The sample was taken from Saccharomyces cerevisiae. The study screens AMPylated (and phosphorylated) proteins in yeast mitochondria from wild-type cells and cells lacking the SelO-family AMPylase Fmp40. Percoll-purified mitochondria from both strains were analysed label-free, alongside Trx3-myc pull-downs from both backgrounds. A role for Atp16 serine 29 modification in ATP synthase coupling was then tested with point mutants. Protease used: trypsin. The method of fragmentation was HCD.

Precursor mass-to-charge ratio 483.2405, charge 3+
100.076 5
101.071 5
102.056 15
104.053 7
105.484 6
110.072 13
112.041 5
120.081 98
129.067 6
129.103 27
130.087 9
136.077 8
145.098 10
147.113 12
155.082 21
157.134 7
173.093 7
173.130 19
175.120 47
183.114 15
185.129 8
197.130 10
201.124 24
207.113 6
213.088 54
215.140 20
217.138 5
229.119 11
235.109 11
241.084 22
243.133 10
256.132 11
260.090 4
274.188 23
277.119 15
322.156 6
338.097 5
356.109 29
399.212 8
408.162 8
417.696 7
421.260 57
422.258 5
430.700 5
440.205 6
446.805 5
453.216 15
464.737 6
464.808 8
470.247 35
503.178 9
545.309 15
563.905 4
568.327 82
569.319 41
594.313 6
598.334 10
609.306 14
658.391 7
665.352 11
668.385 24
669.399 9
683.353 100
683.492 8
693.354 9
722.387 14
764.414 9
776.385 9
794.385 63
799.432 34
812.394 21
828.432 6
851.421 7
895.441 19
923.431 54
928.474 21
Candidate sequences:
  LDGSFEMVVAHSR | confident, 99%
PTMs: none
Calculated monoisotopic mass: 1446.6925 Da
Share of listed intensity explained: 30%
Cleavages seen: 8 of 12
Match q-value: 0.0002
Source protein: NADPH--cytochrome P450 reductase (NCP1, P16603)
Position in protein: 599-611
Taxon: Saccharomyces cerevisiae
Neutral mass: 1446.700 Da
Order not fixed by the main ion series: L1-D2, G3-F5, H11-S12
Fragment ions:
- imm. F, 120.081
- y1, 175.120
- y5, 569.319
- y4, 470.247
- y7, 799.432
- y6, 668.385
- a2, 201.124
- y8, 928.474
- y4-NH3, 453.216
- imm. E, 102.056
- imm. H, 110.072
- b2, 229.119
- y3, 399.212
- FEM internal, 408.162
- imm. M, 104.053
- y8++, 464.737
- DGS internal, 260.090